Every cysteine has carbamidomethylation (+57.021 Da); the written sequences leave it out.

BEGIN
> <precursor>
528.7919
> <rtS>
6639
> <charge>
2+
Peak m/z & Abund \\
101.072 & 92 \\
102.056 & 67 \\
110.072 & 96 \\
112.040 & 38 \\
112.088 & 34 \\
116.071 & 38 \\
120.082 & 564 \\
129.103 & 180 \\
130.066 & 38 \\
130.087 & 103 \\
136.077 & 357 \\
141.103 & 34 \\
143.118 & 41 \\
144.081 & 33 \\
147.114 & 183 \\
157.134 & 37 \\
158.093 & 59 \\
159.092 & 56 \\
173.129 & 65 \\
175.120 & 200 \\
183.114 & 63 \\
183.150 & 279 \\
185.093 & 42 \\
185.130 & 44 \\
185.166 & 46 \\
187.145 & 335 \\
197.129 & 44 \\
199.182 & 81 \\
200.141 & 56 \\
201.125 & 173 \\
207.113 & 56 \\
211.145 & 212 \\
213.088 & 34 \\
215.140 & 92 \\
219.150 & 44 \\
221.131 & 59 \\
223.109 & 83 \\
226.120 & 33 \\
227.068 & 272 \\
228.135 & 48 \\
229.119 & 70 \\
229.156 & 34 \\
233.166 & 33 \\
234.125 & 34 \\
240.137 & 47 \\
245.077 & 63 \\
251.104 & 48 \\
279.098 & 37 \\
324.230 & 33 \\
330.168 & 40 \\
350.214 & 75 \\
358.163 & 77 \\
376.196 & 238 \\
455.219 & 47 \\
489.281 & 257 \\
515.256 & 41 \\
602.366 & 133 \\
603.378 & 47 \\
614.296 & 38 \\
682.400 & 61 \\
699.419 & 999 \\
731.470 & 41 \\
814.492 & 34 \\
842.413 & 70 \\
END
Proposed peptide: [+42.0106]-SDLPLLGGSR (0.99)
Error: +7.7 ppm; Share of listed intensity explained: 38%; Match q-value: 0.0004; Protein: Vacuolar calcium ion transporter (VCX1, Q59QB4); Residues: 2-11; Residues the ladder does not order: S1-D2, G7-S9
Assignments:
699.419 → y7
227.068 → b2-18
489.281 → y5
376.196 → y4
175.120 → y1
602.366 → y6
358.163 → b3
350.214 → y7(2+)
102.056 → a1
245.077 → b2
158.093 → y1-17
228.135 → internal LGG
455.219 → b4
330.168 → a3
112.088 → immonium R-17
324.230 → internal LPL

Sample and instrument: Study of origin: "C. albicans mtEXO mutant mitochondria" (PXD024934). The biological material was derived from Candida albicans. The sample: material: isolated mitochondria; extract: FASP trypsin digest. Proteins were proteolysed with trypsin. Instrument: LTQ Orbitrap Elite, HCD.